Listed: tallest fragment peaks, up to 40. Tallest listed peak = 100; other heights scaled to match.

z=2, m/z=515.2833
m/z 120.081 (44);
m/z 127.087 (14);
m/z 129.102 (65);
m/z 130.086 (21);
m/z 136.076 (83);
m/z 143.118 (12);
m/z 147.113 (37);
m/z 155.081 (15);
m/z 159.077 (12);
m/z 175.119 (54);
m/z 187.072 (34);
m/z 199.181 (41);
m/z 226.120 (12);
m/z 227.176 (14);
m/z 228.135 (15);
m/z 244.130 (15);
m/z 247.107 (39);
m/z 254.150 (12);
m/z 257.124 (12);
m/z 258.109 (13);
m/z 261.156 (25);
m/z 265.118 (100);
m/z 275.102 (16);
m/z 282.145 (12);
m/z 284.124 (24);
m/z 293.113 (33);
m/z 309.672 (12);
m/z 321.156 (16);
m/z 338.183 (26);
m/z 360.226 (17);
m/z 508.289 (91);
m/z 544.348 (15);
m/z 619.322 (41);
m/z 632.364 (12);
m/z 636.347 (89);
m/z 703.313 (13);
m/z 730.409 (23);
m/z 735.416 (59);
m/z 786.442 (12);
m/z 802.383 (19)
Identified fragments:
mz,ion
147.11,y1
261.16,y2
360.23,y3
544.35,y5
730.41,y7
187.07,b2
129.10,y1-H2O
130.09,y1-NH3
244.13,y2-NH3
282.15,b3-H2O
159.08,a2
Peptide call: EGLGEAIVNK - 0.99
Modifications: none; Molecular formula: C44H76N12O16; Explained intensity: 23%; Bonds covered: 6 of 9; Measured neutral mass: 1028.552 Da; Residues the ladder does not order: E1-G2, G4-E5, A6-I7

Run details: The biological source of the sample is Sporothrix sp. The peptides come from proteins digested with trypsin. Spectra were recorded on Orbitrap Exploris 480 using HCD fragmentation.